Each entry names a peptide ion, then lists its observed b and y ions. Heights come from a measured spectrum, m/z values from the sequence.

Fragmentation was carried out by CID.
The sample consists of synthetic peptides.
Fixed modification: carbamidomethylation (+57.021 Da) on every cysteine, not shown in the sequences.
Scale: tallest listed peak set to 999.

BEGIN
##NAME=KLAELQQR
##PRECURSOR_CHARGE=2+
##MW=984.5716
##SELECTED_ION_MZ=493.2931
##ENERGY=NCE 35
mz, int, Ion
175.119, 60, y1
242.186, 50, b2
278.179, 10, b5^2
303.178, 50, y2
313.223, 30, b3
372.704, 10, y6^2
406.237, 30, b7^2
429.246, 50, y7^2
431.236, 130, y3
442.266, 60, b4
544.320, 250, y4
555.350, 40, b5
673.363, 230, y5
683.409, 30, b6
744.400, 999, y6
811.467, 50, b7
857.484, 689, y7
END

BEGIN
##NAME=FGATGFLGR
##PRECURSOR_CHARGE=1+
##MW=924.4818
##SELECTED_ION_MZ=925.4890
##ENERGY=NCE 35
mz, int, Ion
276.134, 49, b3
345.224, 390, y3
377.182, 171, b4
434.203, 512, b5
492.293, 853, y4
549.314, 877, y5
581.272, 828, b6
650.362, 926, y6
694.356, 828, b7
721.399, 999, y7
751.377, 244, b8
778.421, 585, y8
END

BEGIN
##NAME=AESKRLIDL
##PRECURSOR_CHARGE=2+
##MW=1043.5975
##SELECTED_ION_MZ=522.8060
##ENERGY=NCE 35
mz, int, Ion
201.087, 119, b2
247.129, 68, y2
288.119, 17, b3
343.203, 34, b6^2
399.745, 135, b7^2
416.214, 34, b4
422.766, 863, y7^2
457.259, 999, b8^2
473.297, 51, y4
487.287, 119, y8^2
572.315, 51, b5
629.398, 119, y5
685.399, 457, b6
757.493, 34, y6
798.483, 169, b7
844.525, 186, y7
913.510, 17, b8
END

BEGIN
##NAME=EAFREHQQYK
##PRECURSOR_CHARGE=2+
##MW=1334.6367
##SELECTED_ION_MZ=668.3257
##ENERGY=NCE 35
mz, int, Ion
310.176, 135, y2
438.235, 31, y3
449.712, 104, b7^2
494.752, 52, y7^2
513.741, 728, b8^2
566.293, 52, y4
568.286, 135, y8^2
595.273, 999, b9^2
603.804, 801, y9^2
633.299, 198, b5
703.352, 73, y5
770.358, 458, b6
832.395, 62, y6
898.417, 375, b7
988.496, 31, y7
1026.475, 354, b8
1189.538, 83, b9
1206.601, 31, y9
END

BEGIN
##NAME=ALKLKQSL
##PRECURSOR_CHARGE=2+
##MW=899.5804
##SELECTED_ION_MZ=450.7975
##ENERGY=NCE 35
mz, int, Ion
132.102, 20, y1
185.128, 100, b2
219.134, 120, y2
313.223, 70, b3
341.734, 50, b6^2
347.193, 90, y3
358.737, 999, y6^2
385.250, 220, b7^2
415.279, 240, y7^2
426.307, 240, b4
475.287, 220, y4
554.402, 110, b5
588.372, 629, y5
682.461, 140, b6
716.466, 490, y6
769.493, 40, b7
END